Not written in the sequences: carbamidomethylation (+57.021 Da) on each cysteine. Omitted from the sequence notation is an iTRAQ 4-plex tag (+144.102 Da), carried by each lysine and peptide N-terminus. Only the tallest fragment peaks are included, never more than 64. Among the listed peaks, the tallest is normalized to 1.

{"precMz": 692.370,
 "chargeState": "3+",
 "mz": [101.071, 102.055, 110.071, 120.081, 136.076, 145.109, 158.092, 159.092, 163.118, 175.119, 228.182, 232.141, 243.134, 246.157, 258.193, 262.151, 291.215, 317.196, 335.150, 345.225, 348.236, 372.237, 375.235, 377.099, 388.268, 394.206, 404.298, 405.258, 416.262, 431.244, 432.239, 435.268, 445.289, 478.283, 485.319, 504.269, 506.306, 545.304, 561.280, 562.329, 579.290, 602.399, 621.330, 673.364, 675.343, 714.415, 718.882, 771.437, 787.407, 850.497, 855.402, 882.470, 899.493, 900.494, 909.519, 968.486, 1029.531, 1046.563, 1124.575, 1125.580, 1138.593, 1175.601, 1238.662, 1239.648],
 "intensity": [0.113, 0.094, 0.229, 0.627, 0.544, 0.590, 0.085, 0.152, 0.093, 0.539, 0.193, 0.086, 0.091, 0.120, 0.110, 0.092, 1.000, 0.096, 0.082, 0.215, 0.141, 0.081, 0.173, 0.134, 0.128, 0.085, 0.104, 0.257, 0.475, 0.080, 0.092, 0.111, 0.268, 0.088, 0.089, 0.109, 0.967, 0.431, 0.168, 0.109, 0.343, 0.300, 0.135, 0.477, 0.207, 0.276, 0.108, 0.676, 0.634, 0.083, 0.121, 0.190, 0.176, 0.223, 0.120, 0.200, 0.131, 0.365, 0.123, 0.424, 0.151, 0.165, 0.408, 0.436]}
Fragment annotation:
- 175.119: y1
- 262.151: y2
- 375.235: y3
- 714.415: y6
- 771.437: y7
- 899.493: y8
- 1046.563: y9
- 1175.601: y10
- 232.141: b1
- 345.225: b2
- 416.262: b3
- 545.304: b4
- 673.364: b5
- 787.407: b6
- 900.494: b7
- 1029.531: b8
- 158.092: y1-NH3
- 388.268: a3
- 243.134: internal LE
- 101.071: Q immonium
- 102.055: E immonium
- 120.081: F immonium
- 145.109: cleaved tag
Possible peptides: {"SLAEQNLEFQGPLEISR": "99%"}
Monoisotopic mass: 2074.0817 Da | Matched intensity: 44% | Protein match: Vacuolar protein sorting-associated protein 37C (Vps37c, Q8R105) | Protein positions: 48-64 | Measured neutral mass: 2074.088 Da | Order not fixed by the main ion series: P12-E14

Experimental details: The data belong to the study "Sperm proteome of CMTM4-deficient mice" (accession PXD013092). Organism(s): Mus musculus. Sample conditions: material: sperm; itraq mix: Cmtm4 knockout and wild type. Protein cleavage by trypsin. Data acquired on Q Exactive.